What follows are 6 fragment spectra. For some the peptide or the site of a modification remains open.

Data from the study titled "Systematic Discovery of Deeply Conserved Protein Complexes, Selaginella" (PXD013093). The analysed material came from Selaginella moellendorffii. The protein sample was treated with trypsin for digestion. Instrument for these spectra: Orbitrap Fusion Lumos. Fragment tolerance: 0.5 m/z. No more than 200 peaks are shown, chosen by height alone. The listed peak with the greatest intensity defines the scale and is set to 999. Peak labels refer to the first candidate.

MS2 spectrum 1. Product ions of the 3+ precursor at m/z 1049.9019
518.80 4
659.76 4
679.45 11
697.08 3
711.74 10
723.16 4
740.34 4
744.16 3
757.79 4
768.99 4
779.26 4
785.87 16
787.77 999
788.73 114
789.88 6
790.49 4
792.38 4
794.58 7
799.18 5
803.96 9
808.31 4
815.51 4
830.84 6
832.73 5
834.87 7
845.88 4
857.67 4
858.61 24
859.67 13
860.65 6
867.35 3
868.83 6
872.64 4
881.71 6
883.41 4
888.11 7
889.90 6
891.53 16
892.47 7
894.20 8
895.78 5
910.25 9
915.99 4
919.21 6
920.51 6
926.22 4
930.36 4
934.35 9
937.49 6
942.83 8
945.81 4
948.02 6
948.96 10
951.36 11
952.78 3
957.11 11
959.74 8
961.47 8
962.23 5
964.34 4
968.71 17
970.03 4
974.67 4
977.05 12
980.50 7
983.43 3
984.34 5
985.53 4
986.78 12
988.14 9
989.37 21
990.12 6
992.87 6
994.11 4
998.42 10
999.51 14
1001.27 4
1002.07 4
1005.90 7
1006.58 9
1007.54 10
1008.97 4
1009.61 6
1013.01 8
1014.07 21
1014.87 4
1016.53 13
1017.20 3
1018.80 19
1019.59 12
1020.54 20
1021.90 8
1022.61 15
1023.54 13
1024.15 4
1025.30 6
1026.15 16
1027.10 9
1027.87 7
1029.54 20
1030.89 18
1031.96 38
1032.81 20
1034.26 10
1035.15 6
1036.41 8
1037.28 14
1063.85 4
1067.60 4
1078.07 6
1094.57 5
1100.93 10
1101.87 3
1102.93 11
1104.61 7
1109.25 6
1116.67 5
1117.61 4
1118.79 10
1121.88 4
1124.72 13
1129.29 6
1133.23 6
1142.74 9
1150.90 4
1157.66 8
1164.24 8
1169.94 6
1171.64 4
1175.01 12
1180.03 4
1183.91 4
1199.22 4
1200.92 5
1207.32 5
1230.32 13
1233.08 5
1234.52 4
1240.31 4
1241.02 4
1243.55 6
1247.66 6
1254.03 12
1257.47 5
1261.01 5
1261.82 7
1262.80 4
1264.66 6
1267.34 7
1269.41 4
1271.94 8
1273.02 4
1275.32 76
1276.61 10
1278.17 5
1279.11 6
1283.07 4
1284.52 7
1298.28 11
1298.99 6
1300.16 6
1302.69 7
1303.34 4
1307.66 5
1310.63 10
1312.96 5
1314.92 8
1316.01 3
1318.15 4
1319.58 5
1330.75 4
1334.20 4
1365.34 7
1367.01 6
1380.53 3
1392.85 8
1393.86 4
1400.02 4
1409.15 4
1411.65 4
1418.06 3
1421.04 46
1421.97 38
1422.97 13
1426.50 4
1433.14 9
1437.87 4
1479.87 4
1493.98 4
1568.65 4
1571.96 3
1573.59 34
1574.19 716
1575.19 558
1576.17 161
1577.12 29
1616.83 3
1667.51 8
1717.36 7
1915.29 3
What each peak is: no assignments
Possible peptides: none found

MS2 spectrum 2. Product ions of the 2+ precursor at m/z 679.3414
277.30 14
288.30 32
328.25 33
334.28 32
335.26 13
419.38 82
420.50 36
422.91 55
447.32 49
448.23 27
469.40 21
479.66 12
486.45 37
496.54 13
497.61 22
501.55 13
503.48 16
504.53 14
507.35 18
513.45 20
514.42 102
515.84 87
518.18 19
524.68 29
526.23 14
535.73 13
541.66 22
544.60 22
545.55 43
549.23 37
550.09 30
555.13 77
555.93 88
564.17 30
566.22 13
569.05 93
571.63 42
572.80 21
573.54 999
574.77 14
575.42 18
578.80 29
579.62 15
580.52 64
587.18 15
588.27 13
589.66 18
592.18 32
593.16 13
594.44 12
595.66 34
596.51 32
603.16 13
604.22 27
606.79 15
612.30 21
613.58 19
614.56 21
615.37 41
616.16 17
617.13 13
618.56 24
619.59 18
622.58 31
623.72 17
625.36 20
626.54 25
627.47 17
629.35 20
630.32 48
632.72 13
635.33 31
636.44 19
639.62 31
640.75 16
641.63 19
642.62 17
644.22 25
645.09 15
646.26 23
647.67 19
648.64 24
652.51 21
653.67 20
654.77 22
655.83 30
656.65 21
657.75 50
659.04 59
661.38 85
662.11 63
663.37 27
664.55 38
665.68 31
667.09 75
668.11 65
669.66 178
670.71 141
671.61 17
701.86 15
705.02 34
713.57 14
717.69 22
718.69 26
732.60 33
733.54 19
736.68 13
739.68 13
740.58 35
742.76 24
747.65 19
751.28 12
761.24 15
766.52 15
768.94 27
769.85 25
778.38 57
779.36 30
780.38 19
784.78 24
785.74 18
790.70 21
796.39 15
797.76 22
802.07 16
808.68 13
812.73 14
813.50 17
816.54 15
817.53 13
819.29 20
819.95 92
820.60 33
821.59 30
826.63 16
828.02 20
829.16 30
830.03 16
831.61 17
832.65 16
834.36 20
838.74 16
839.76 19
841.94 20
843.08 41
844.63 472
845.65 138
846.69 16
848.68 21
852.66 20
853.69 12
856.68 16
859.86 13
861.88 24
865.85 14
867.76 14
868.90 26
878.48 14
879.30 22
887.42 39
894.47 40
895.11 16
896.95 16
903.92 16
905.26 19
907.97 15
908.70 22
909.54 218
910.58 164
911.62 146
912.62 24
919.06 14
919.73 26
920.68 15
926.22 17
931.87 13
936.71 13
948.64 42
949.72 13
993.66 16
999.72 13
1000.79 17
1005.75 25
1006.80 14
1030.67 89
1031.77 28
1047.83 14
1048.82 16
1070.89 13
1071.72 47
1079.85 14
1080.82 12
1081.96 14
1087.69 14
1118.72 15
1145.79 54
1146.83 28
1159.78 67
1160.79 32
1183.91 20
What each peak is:
| m/z | ion |
|---|---|
| 618.56 | y6 |
| 844.63 | y8 +PE |
| 1030.67 | y9 +W |
| 515.84 | y9(2+) |
| 1159.78 | y10 +E |
| 328.25 | b3 +VVE |
| 514.42 | b4 +W |
| 740.58 | b6 +PE |
| 845.65 | y8 iso1 |
| 1031.77 | y9 iso1 |
| 1160.79 | y10 iso1 |
Possible peptides: {"VVEWPEDGGLTR": "unlikely"}

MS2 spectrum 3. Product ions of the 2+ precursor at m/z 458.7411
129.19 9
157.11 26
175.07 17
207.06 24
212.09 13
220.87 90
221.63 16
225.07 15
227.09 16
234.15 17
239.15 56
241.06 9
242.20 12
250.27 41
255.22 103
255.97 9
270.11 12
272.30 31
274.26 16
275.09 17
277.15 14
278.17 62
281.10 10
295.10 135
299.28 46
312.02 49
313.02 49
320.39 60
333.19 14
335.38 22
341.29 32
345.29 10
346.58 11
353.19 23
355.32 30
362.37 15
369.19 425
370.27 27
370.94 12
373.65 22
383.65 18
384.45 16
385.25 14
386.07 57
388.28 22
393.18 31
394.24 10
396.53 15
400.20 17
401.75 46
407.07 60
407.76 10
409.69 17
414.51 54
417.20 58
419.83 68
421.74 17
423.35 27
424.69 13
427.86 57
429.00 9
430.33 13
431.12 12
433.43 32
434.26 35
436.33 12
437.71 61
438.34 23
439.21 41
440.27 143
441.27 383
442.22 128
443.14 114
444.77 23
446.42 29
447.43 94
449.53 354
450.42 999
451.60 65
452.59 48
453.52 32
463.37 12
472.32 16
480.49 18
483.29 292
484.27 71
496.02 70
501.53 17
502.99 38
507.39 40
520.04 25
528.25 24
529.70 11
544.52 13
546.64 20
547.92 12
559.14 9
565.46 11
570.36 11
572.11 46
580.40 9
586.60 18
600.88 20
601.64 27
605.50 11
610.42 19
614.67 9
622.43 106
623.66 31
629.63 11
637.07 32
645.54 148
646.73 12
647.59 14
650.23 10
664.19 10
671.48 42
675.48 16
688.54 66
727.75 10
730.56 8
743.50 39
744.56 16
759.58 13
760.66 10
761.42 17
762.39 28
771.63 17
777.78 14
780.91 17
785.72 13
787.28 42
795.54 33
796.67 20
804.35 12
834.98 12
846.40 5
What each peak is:
| m/z | ion |
|---|---|
| 272.30 | y2 +PR |
| 483.29 | y4 +PN |
| 278.17 | b2 +NY |
| 434.26 | b3 +R |
| 645.54 | b5 +PN |
| 157.11 | y1-18 |
| 255.22 | y2-17 |
| 369.19 | y3-17 |
| 622.43 | y5-17 |
| 417.20 | b3-17 |
| 250.27 | a2 |
| 449.53 | parent-18(2+) |
| 370.27 | y3-17 iso1 |
| 484.27 | y4 iso1 |
| 646.73 | b5 iso1 |
Possible peptides: {"NYRPNPR": "probable"}
Stretches of unproven order: N1-Y2, P4-N5, P6-R7

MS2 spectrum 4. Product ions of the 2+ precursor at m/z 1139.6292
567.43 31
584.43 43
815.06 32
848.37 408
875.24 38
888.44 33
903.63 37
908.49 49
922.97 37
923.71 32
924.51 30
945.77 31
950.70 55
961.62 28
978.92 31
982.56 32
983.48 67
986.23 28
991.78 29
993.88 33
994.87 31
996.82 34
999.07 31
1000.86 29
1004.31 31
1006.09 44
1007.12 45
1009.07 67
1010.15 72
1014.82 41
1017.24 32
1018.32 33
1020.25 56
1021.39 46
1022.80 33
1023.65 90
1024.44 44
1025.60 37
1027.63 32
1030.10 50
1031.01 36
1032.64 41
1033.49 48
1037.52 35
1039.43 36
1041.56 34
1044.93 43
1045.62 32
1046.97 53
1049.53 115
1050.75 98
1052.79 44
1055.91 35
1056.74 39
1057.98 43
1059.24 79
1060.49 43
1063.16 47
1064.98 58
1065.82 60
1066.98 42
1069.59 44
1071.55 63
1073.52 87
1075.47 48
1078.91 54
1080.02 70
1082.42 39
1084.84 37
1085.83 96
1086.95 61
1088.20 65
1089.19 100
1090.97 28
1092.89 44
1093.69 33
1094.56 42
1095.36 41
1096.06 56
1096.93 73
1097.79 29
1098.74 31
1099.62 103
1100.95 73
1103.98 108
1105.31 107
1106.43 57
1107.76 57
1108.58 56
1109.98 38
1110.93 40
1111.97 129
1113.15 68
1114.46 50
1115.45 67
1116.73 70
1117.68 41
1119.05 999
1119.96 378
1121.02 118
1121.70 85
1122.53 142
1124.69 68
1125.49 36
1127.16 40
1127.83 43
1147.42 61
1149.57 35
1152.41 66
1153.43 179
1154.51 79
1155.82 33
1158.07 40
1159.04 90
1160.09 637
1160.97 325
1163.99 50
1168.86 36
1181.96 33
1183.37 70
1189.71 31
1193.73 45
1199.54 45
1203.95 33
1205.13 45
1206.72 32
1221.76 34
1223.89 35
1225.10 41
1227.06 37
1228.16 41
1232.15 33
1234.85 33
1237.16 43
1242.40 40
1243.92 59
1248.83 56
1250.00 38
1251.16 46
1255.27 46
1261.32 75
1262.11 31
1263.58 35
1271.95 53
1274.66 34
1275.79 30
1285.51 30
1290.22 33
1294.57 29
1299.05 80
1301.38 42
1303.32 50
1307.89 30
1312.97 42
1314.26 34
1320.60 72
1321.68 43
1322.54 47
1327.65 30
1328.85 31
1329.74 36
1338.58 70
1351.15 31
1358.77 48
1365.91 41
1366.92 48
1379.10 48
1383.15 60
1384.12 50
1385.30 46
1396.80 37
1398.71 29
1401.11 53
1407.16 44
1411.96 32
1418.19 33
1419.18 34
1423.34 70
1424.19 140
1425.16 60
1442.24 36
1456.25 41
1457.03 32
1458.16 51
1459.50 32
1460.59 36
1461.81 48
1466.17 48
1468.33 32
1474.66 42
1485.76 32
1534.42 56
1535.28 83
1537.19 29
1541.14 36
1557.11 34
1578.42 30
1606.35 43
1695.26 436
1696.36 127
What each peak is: no assignments
Possible peptides: no reliable match

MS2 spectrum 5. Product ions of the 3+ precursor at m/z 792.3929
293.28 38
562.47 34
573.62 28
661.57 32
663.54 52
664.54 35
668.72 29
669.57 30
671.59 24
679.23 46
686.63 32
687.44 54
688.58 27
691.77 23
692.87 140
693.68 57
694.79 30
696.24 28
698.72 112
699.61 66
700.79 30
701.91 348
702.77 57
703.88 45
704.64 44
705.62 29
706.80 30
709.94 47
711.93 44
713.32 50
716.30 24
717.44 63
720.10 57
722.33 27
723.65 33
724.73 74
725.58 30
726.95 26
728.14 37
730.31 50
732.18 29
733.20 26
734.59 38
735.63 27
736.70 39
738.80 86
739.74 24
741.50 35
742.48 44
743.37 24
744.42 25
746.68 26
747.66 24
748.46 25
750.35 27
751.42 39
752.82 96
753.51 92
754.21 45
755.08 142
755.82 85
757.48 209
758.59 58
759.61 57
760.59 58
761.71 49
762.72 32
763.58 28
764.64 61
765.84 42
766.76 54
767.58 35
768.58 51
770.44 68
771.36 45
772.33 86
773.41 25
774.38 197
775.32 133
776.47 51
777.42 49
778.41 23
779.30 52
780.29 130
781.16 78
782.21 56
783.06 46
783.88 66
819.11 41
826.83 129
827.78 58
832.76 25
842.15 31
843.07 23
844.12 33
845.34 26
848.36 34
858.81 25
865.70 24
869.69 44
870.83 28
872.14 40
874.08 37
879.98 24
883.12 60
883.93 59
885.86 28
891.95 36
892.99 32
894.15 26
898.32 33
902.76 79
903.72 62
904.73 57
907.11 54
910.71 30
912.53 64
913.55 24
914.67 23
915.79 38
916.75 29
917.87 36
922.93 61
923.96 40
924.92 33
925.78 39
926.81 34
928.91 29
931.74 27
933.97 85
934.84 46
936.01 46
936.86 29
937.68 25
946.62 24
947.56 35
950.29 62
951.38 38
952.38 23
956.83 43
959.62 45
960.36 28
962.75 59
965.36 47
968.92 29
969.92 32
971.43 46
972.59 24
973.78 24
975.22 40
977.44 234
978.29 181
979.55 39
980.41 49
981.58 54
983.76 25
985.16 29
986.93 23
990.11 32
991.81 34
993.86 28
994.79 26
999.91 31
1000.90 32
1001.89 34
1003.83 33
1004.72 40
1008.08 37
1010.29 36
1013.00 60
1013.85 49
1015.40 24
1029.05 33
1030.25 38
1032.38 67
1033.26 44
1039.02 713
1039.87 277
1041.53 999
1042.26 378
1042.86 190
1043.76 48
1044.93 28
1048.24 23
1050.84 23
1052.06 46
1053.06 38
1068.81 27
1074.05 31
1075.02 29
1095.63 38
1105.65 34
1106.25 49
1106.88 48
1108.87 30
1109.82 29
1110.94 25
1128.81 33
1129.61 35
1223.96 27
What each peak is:
| m/z | ion |
|---|---|
| 1042.26 | y19(2+) |
| 722.33 | b7 |
| 977.44 | b18(2+) |
| 1041.53 | b19(2+) +E |
Possible peptides: {"YEGASTLYGPHTLSAYIQEFK": "unlikely"}

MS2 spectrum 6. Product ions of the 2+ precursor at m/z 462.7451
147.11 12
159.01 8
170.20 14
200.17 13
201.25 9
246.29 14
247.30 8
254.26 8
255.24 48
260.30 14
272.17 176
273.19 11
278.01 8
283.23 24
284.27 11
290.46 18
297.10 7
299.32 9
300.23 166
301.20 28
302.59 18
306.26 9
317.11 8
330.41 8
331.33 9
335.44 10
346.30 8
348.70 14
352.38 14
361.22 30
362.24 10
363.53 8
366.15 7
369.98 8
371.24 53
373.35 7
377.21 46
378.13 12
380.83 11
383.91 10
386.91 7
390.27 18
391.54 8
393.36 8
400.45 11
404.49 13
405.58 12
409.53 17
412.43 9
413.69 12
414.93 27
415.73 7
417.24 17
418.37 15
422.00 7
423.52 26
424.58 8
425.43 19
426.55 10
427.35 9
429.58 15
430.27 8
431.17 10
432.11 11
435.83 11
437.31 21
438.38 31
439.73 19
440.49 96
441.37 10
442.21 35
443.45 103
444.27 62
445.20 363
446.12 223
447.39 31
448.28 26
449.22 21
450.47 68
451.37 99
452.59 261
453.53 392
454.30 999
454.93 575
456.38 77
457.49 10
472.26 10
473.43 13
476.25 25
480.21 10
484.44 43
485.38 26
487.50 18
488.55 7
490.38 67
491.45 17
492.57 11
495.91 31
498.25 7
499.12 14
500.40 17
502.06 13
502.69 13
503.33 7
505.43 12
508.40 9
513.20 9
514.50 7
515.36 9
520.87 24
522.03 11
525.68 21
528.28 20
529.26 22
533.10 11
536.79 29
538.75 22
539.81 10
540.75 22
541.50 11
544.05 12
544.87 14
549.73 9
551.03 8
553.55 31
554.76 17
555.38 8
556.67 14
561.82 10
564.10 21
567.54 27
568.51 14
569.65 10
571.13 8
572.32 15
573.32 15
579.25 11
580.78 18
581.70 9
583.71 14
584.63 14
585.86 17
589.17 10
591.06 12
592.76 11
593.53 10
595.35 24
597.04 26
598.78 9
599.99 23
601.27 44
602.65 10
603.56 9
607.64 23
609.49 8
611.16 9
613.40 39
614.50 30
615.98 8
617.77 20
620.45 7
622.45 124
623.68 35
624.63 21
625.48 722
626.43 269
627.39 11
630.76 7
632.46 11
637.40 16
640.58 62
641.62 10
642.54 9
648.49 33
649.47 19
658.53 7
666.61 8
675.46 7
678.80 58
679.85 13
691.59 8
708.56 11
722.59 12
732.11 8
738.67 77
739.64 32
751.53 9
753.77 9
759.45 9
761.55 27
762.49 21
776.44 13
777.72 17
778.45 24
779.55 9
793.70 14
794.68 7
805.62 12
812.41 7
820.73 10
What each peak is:
| m/z | ion |
|---|---|
| 423.52 | y3 +YIK |
| 625.48 | y5 +SD |
| 738.67 | y6 +L |
| 300.23 | b2 +WL |
| 778.45 | b6 |
| 272.17 | a2 |
| 453.53 | parent-18(2+) |
| 424.58 | y3 iso1 |
| 626.43 | y5 iso1 |
| 739.64 | y6 iso1 |
| 779.55 | b6 iso1 |
Possible peptides: {"WLSDYIK": "likely"}